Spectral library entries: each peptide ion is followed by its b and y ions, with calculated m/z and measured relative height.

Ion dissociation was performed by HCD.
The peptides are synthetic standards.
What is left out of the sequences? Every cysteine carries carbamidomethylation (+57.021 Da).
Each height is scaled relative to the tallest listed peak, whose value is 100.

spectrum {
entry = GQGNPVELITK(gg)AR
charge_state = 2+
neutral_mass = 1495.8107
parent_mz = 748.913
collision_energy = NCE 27
1140.674 : 100 y(9)+ | 944.552 : 46 y(7)+ | 570.840 : 35 y(9)++ |
815.510 : 34 y(6)+ | 589.342 : 32 y(4)+ | 702.426 : 31 y(5)+ |
186.087 : 24 b(2)+ | 357.152 : 19 b(4)+ | 1043.621 : 13 y(8)+ |
1311.738 : 10 y(11)+ | 488.294 : 8 y(3)+ | 656.373 : 7 y(11)++ |
795.400 : 6 b(8)+ | 175.119 : 5 y(1)+ | 246.156 : 5 y(2)+ |
243.109 : 4 b(3)+ | 553.273 : 4 b(6)+ | 908.484 : 4 b(9)+ |
454.204 : 3 b(5)+ | 627.862 : 3 y(10)++ | 720.402 : 3 y(12)++ |
1009.531 : 3 b(10)+ | 1254.716 : 2 y(10)+
}

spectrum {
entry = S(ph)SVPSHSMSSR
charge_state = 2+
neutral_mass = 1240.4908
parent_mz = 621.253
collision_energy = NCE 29
444.703 : 100 y(8)++ | 888.399 : 56 y(8)+ | 354.106 : 9 b(3)+ |
567.255 : 9 y(5)+ | 352.661 : 7 y(6)++ | 494.237 : 6 y(9)++ |
704.314 : 5 y(6)+ | 791.346 : 5 y(7)+ | 480.223 : 3 y(4)+ |
349.183 : 2 y(3)+ | 396.177 : 2 y(7)++ | 537.753 : 2 y(10)++ |
175.119 : 1 y(1)+ | 255.038 : 1 b(2)+
}

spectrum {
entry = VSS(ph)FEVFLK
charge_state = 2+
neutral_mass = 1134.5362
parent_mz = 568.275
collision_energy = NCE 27
949.443 : 100 y(7)+ | 1036.475 : 96 y(8)+ | 187.108 : 81 b(2)+ |
635.376 : 73 y(5)+ | 782.445 : 59 y(6)+ | 407.265 : 58 y(3)+ |
147.113 : 43 y(1)+ | 506.334 : 41 y(4)+ | 260.197 : 35 y(2)+ |
630.217 : 10 b(5)+ | 354.106 : 8 b(3)+ | 989.438 : 8 b(8)+
}

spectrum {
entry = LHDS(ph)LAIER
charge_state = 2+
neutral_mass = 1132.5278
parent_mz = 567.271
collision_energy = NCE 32
510.729 : 100 y(8)++ | 251.150 : 97 b(2)+ | 175.119 : 44 y(1)+ |
304.162 : 30 y(2)+ | 601.367 : 24 y(5)+ | 488.283 : 21 y(4)+ |
883.392 : 21 y(7)+ | 366.177 : 17 b(3)+ | 768.365 : 17 y(6)+ |
417.246 : 14 y(3)+ | 717.297 : 10 b(6)+
}

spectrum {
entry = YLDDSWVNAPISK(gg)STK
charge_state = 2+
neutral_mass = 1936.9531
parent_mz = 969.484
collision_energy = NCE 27
1059.579 : 100 y(9)+ | 874.499 : 87 y(7)+ | 1158.648 : 58 y(10)+ |
945.536 : 34 y(8)+ | 1344.727 : 25 y(11)+ | 664.362 : 22 y(5)+ |
335.193 : 13 y(3)+ | 1064.468 : 13 b(9)+ | 1431.759 : 13 y(12)+ |
507.209 : 10 b(4)+ | 392.182 : 9 b(3)+ | 577.330 : 9 y(4)+ |
780.320 : 9 b(6)+ | 277.155 : 8 b(2)+ | 594.241 : 8 b(5)+ |
1546.786 : 8 y(13)+
}

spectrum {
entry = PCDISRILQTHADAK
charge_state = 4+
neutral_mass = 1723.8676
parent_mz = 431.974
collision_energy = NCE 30
503.249 : 100 b(13)+++ | 218.150 : 95 y(2)+ | 147.113 : 42 y(1)+ |
404.214 : 30 y(4)+ | 543.279 : 27 y(14)+++ | 620.344 : 21 y(11)++ |
542.284 : 20 b(9)++ | 258.091 : 17 b(2)+ | 676.886 : 17 y(12)++ |
365.171 : 16 b(6)++ | 541.273 : 16 y(5)+ | 373.118 : 15 b(3)+ |
441.228 : 15 b(11)+++ | 642.321 : 15 y(6)+ | 478.255 : 14 b(8)++ |
734.399 : 14 y(13)++ | 421.713 : 11 b(7)++ | 592.808 : 11 b(10)++ |
271.140 : 10 y(5)++ | 333.177 : 10 y(3)+ | 489.935 : 9 y(13)+++ |
526.928 : 9 b(14)+++ | 451.593 : 7 y(12)+++ | 661.338 : 7 b(11)++ |
955.503 : 6 b(8)+ | 464.907 : 5 b(12)+++ | 770.379 : 4 y(7)+ |
486.202 : 2 b(4)+ | 842.419 : 2 b(7)+ | 883.463 : 2 y(8)+ |
1083.562 : 2 b(9)+
}

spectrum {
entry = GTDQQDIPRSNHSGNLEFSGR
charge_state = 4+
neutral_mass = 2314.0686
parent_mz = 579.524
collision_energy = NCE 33
466.241 : 100 y(4)+ | 779.379 : 99 y(14)++ | 595.283 : 76 y(5)+ |
893.435 : 63 y(16)++ | 879.432 : 56 y(8)+ | 966.464 : 54 y(9)+ |
957.464 : 49 y(17)++ | 159.076 : 46 b(2)+ | 835.922 : 46 y(15)++ |
319.172 : 45 y(3)+ | 719.674 : 42 y(19)+++ | 638.645 : 40 y(17)+++ |
557.617 : 33 y(15)+++ | 714.326 : 29 b(20)+++ | 519.922 : 25 y(14)+++ |
175.119 : 24 y(1)+ | 552.265 : 21 y(10)++ | 595.959 : 20 y(16)+++ |
822.410 : 20 y(7)+ | 925.425 : 17 b(17)++ | 574.271 : 16 b(16)+++ |
232.140 : 6 y(2)+ | 730.853 : 6 y(13)++
}

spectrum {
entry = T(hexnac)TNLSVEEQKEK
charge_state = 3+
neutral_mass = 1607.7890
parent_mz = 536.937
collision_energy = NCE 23
602.314 : 100 y(10)++ | 976.495 : 73 y(8)+ | 790.394 : 31 y(6)+ |
652.838 : 27 y(11)++ | 889.463 : 25 y(7)+ | 1203.622 : 19 y(10)+ |
1089.579 : 16 y(9)+ | 532.309 : 13 y(4)+ | 661.352 : 13 y(5)+ |
147.113 : 10 y(1)+ | 276.155 : 10 y(2)+ | 404.250 : 5 y(3)+ |
545.293 : 5 y(9)++ | 488.751 : 4 y(8)++
}

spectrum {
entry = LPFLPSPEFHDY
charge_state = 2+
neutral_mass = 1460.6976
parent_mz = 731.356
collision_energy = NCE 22
991.416 : 100 y(8)+ | 471.297 : 54 b(4)+ | 358.213 : 47 b(3)+ |
674.814 : 37 y(11)++ | 640.819 : 22 b(11)++ | 583.306 : 15 b(10)++ |
496.211 : 12 y(8)++ | 211.144 : 11 b(2)+ | 1104.500 : 10 y(9)+ |
1251.568 : 10 y(10)+ | 807.331 : 8 y(6)+ | 434.167 : 6 y(3)+ |
581.235 : 6 y(4)+ | 881.477 : 4 b(8)+ | 894.363 : 4 y(7)+ |
1028.545 : 4 b(9)+ | 552.753 : 3 y(9)++ | 626.288 : 3 y(10)++ |
655.381 : 3 b(6)+ | 297.108 : 2 y(2)+ | 568.349 : 2 b(5)+ |
1165.604 : 1 b(10)+
}

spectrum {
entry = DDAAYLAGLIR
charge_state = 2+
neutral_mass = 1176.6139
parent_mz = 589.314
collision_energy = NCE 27
805.493 : 100 y(7)+ | 642.430 : 84 y(6)+ | 302.098 : 80 b(3)+ |
529.346 : 72 y(5)+ | 373.135 : 53 b(4)+ | 458.309 : 46 y(4)+ |
876.530 : 39 y(8)+ | 231.061 : 34 b(2)+ | 536.199 : 18 b(5)+ |
947.567 : 12 y(9)+ | 175.119 : 7 y(1)+ | 288.203 : 7 y(2)+ |
649.283 : 7 b(6)+ | 401.287 : 5 y(3)+ | 403.250 : 3 y(7)++ |
720.320 : 3 b(7)+ | 777.341 : 2 b(8)+ | 890.425 : 1 b(9)+
}

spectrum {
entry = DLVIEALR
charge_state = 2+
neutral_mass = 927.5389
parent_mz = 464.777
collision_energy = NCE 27
601.367 : 100 y(5)+ | 229.118 : 67 b(2)+ | 700.435 : 57 y(6)+ |
488.283 : 44 y(4)+ | 328.187 : 19 b(3)+ | 359.240 : 11 y(3)+ |
175.119 : 4 y(1)+ | 350.721 : 4 y(6)++ | 301.187 : 3 y(5)++ |
288.203 : 2 y(2)+ | 441.271 : 1 b(4)+
}

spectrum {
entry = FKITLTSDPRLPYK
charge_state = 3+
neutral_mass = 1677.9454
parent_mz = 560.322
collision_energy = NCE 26
387.237 : 100 y(6)++ | 702.398 : 20 y(12)++ | 906.493 : 13 b(8)+ |
276.171 : 10 b(2)+ | 645.856 : 9 y(11)++ | 389.255 : 4 b(3)+ |
595.332 : 3 y(10)++ | 773.467 : 3 y(6)+ | 147.113 : 2 y(1)+ |
538.790 : 2 y(9)++ | 766.927 : 2 b(13)++ | 603.386 : 1 b(5)+ |
888.494 : 1 y(7)+
}

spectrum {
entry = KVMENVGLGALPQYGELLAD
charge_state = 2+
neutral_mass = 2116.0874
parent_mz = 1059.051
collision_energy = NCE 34
1112.613 : 100 b(11)+ | 999.529 : 33 b(10)+ | 701.365 : 31 b(6)+ |
1005.489 : 28 y(9)+ | 871.471 : 25 b(8)+ | 205.082 : 19 y(2)+ |
318.166 : 13 y(3)+ | 488.254 : 8 b(4)+ | 602.297 : 8 b(5)+ |
758.387 : 8 b(7)+ | 780.377 : 7 y(7)+ | 1337.725 : 7 b(13)+ |
359.211 : 6 b(3)+ | 500.268 : 6 b(10)++ | 750.898 : 6 b(14)++ |
843.930 : 6 b(16)++ | 928.492 : 6 b(9)+ | 228.171 : 5 b(2)+ |
431.250 : 5 y(4)+ | 556.810 : 4 b(11)++ | 669.366 : 4 b(13)++ |
779.408 : 4 b(15)++ | 134.045 : 3 y(1)+ | 900.472 : 3 b(17)++ |
1118.573 : 3 y(10)+ | 617.314 : 2 y(6)+ | 1209.666 : 2 b(12)+ |
560.293 : 1 y(5)+ | 605.337 : 1 b(12)++
}